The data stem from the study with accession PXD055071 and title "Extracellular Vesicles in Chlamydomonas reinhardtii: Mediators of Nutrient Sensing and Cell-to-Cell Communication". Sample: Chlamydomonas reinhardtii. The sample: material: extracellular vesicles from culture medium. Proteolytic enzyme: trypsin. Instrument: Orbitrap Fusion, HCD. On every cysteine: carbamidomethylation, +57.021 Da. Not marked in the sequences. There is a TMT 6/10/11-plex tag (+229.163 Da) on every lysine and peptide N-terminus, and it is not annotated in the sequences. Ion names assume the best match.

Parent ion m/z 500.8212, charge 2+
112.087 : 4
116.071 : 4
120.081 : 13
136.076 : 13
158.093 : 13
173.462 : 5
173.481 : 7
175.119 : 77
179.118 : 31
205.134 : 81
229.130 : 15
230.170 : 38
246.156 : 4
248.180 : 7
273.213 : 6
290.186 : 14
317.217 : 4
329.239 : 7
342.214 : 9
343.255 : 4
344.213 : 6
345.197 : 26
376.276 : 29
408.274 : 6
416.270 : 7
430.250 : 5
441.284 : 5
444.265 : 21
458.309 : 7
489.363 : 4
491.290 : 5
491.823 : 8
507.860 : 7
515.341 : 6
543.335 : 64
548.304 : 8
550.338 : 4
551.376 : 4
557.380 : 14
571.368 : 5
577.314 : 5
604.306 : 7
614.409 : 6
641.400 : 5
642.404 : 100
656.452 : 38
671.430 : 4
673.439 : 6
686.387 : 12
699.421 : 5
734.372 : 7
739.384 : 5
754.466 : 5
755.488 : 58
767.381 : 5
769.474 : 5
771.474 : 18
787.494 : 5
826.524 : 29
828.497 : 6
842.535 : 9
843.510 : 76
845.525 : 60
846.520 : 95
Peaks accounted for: 112.087 -> Imm-R-NH3 | 158.093 -> y1-NH3 | 175.119 -> y1 | 229.130 -> y2-NH3 | 230.170 -> cleaved tag | 246.156 -> y2 | 342.214 -> y3-NH3 | 345.197 -> b1 | 416.270 -> a2 | 441.284 -> y4-NH3 | 444.265 -> b2 | 458.309 -> y4 | 515.341 -> a3 | 543.335 -> b3 | 557.380 -> y5 | 614.409 -> a4 | 642.404 -> b4 | 656.452 -> y6 | 755.488 -> b5 | 826.524 -> b6
ID: DVVVLAR
Confidence: 0.99
Elemental formula: C42[13C]4H82N11[15N]O12; Monoisotopic mass: 999.6280 Da; Matched intensity: 46%; Bonds covered: 6 of 6; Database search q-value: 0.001; Neutral mass: 999.628 Da; Order not fixed by the main ion series: none